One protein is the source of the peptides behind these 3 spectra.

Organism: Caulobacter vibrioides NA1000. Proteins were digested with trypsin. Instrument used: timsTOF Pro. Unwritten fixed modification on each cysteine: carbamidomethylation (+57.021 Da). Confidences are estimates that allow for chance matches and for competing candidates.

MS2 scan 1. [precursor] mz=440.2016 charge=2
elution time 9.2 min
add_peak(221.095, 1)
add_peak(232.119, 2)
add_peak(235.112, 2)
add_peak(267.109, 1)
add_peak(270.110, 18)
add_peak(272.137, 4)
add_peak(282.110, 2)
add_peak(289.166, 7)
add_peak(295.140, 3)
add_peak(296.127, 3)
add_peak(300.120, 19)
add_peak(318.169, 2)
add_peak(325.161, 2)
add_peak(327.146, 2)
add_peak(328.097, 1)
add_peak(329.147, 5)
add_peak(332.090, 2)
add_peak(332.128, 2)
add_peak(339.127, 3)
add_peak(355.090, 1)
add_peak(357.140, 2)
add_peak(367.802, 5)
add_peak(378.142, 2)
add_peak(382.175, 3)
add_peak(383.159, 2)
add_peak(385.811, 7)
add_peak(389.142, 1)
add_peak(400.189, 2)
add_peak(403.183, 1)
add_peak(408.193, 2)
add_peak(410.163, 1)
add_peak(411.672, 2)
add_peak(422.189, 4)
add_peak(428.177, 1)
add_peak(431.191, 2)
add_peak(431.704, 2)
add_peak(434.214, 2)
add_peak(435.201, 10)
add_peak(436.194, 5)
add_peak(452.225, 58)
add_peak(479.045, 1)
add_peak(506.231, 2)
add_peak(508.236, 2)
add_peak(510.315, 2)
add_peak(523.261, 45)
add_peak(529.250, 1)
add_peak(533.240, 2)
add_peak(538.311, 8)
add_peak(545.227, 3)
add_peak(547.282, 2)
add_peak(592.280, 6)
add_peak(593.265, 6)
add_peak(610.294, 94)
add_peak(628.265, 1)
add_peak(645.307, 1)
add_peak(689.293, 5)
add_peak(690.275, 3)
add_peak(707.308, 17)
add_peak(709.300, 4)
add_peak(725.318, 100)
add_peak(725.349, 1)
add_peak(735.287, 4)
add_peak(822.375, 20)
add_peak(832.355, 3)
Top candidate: GPDSAYGGR
Estimated confidence: 99%
Peak labels:
- 452.225: y4
- 523.261: y5
- 610.294: y6
- 725.318: y7
- 822.375: y8
- 270.110: b3
- 357.140: b4
- 428.177: b5
- 272.137: y3-NH3
- 434.214: y4-H2O
- 435.201: y4-NH3
- 506.231: y5-NH3
- 592.280: y6-H2O
- 593.265: y6-NH3
- 707.308: y7-H2O
- 339.127: b4-H2O
- 410.163: b5-H2O
- 329.147: a4
- 282.110: internal PDS-H2O
- 300.120: internal PDS

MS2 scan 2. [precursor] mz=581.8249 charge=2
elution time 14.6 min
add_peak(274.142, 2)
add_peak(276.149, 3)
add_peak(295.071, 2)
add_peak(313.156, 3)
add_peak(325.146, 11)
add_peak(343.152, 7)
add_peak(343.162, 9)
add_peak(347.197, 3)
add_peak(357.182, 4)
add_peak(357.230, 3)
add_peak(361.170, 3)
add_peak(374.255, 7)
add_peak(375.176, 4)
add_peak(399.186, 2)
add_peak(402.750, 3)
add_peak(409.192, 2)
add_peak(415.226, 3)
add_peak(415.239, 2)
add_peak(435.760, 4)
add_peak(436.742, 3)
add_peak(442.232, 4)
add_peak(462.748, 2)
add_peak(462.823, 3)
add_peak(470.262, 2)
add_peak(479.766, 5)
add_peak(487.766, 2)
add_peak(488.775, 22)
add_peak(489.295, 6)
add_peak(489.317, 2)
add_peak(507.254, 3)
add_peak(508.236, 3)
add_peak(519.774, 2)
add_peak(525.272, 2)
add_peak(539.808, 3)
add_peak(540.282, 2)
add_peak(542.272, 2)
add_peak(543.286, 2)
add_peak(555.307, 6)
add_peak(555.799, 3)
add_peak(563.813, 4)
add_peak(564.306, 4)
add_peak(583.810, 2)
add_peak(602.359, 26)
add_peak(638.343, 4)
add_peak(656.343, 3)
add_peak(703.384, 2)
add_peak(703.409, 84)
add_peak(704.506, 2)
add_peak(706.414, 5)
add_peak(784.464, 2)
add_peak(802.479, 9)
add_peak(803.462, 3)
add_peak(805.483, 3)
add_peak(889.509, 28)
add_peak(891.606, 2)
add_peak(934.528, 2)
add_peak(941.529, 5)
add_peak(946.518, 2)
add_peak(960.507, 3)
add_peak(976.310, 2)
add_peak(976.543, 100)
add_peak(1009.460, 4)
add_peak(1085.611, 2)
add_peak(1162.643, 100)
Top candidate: SVSSVTIDAKR
Estimated confidence: 99%
Peak labels:
- 374.255: y3
- 602.359: y5
- 703.409: y6
- 802.479: y7
- 889.509: y8
- 976.543: y9
- 488.775: y9(2+)
- 274.142: b3
- 361.170: b4
- 357.230: y3-NH3
- 784.464: y7-H2O
- 436.742: y8-NH3(2+)
- 479.766: y9-H2O(2+)
- 343.162: b4-H2O
- 442.232: b5-H2O
- 1162.643: precursor

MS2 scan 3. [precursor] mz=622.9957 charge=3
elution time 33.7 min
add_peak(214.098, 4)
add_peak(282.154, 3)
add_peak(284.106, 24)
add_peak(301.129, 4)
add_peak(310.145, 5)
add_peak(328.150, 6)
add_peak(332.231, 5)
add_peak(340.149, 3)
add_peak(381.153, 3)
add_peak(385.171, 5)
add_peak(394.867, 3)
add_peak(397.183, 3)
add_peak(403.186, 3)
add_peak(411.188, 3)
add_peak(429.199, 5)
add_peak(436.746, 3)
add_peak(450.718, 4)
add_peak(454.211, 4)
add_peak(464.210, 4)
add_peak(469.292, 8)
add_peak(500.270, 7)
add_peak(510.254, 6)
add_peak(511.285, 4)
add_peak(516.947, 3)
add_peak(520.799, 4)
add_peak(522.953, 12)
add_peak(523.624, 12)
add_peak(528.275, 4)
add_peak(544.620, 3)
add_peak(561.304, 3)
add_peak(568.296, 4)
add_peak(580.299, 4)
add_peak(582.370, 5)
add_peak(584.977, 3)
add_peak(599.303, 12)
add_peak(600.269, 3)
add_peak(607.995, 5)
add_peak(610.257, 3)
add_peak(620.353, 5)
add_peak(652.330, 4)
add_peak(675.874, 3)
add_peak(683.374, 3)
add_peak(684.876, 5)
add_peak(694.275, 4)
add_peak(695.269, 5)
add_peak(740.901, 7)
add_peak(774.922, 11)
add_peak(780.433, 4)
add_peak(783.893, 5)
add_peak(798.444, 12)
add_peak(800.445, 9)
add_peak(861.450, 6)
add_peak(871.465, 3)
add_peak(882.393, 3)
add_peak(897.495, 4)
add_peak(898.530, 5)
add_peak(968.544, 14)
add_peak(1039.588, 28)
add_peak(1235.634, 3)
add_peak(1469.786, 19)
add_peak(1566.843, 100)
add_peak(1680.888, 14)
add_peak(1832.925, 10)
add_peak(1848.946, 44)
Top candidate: WNPTETVAAVTDLHGKK
Estimated confidence: 99%
Peak labels:
- 332.231: y3
- 469.292: y4
- 582.370: y5
- 798.444: y7
- 968.544: y9
- 1039.588: y10
- 620.353: y12(2+)
- 684.876: y13(2+)
- 1469.786: y14
- 1566.843: y15
- 522.953: y15(3+)
- 1680.888: y16
- 301.129: b2
- 780.433: y7-H2O
- 675.874: y13-H2O(2+)
- 774.922: y15-H2O(2+)
- 284.106: b2-NH3
- 381.153: b3-NH3
- 610.257: b5-H2O
- 882.393: b8-NH3
- 328.150: internal PTE
- 429.199: internal PTET
- 599.303: internal PTETVA

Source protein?
TonB-dependent receptor (CCNA_00028, A0A0H3C5S7).

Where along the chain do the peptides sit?
SVSSVTIDAKR (54-64), GPDSAYGGR (162-170), WNPTETVAAVTDLHGKK (367-383).

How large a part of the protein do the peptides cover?
37 of its 773 residues (5%).